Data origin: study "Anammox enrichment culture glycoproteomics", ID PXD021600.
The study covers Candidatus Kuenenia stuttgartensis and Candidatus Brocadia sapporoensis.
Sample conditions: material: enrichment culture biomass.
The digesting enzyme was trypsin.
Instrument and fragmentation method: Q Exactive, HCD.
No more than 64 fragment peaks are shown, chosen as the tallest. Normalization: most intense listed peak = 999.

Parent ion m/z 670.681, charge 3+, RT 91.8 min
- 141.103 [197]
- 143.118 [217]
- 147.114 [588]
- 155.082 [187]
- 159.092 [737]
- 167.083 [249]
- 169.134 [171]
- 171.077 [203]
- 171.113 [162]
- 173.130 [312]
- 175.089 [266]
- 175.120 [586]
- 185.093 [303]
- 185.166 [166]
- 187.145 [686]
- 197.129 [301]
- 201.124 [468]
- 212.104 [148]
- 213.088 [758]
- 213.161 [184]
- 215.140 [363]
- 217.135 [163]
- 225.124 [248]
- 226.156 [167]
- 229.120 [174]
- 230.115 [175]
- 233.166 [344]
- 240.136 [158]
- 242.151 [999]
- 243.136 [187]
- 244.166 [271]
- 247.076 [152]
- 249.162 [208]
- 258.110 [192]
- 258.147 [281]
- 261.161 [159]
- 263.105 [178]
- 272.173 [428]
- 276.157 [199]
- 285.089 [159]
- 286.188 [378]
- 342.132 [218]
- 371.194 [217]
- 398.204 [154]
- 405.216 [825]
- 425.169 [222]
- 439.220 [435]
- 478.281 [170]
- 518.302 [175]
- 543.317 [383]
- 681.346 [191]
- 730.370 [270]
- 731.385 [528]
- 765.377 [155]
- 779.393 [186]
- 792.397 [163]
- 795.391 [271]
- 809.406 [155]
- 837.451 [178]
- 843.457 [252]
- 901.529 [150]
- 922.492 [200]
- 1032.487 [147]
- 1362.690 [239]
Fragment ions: 147.11 = y1; 225.12 = b2-NH3; 242.15 = b2; 258.15 = y2-H2O; 276.16 = y2; 342.13 = internal-PDE; 371.19 = internal-LQE; 405.22 = b3; 439.22 = y3; 518.30 = b4; 681.35 = y5; 809.41 = y6; 922.49 = y7
Proposed sequence: IQYIPDETQLQEIYEK
Confidence: 0.90
Next best: n/a
Modified residues: none; Chemical formula: C91H140N20O31; Theoretical neutral mass: 2008.9993 Da; Bonds covered: 9 of 15; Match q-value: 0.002; Protein: Putative nitric oxide detoxifying norVW flavorubredoxin (norVW, Q1Q1M6); Protein's organism: Kuenenia stuttgartiensis